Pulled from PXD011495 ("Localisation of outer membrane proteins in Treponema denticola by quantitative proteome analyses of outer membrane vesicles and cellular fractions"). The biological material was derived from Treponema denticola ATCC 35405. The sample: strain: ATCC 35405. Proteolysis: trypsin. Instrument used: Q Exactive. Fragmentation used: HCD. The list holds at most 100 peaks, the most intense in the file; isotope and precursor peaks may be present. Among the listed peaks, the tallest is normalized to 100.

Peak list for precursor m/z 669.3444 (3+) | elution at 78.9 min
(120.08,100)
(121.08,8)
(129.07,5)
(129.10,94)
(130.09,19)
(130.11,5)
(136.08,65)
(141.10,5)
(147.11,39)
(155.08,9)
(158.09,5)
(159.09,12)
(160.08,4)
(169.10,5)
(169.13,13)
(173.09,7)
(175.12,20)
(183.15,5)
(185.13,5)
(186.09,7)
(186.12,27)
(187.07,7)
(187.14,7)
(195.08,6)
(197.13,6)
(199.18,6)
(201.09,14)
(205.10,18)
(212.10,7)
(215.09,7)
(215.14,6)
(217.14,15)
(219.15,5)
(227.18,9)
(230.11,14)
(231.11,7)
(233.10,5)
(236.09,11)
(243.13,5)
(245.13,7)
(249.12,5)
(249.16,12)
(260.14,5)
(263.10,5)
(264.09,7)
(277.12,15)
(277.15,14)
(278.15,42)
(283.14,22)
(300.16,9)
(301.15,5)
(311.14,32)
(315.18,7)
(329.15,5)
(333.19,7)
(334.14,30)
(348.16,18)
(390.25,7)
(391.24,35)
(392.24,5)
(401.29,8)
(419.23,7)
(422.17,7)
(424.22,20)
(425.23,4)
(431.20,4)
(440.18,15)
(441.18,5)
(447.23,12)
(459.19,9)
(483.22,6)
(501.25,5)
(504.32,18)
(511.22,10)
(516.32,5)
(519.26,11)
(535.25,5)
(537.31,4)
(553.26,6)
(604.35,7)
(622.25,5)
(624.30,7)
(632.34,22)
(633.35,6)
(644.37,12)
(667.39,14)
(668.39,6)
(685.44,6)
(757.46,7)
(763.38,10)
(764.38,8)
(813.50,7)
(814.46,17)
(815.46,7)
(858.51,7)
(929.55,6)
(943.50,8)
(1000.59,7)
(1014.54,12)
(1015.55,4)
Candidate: GKFGEIMTQAEFYILMK
Estimated confidence: 0.99
Modifications: none | Theoretical neutral mass: 2005.0053 Da | Mass error: +3.0 ppm | Bonds covered: 13 of 16 | Organism: Treponema denticola | Observed mass: 2005.011 Da
Peak identities: Imm-F (120.08), Imm-F M+1 (121.08), y1-H2O (129.10), y1-NH3 (130.09), y1-H2O M+1 (130.11), Imm-Y (136.08), y1 (147.11), b3-H2O^2 (158.09), b2-NH3 (169.10), b2 (186.12), y2-H2O (260.14), y2 (278.15), internal GEI (300.16), internal TQA (301.15), b3-H2O (315.18), internal QAE (329.15), b3 (333.19), internal FGE (334.14), internal AEF (348.16), y3 (391.24), y3 M+1 (392.24), internal EFY-H2O (422.17), internal FYI (424.22), internal FYI M+1 (425.23), internal GEIM (431.20), internal EFY (440.18), internal EFY M+1 (441.18), internal FGEI (447.23), b5-H2O (501.25), y4 (504.32), internal AEFY (511.22), b5 (519.26), internal FYIL (537.31), a6 (604.35), b6 (632.34), b6 M+1 (633.35), y5 (667.39), y5 M+1 (668.39), b7 (763.38), b7 M+1 (764.38), y6 (814.46), y6 M+1 (815.46), y7 (943.50), y8 (1014.54), y8 M+1 (1015.55)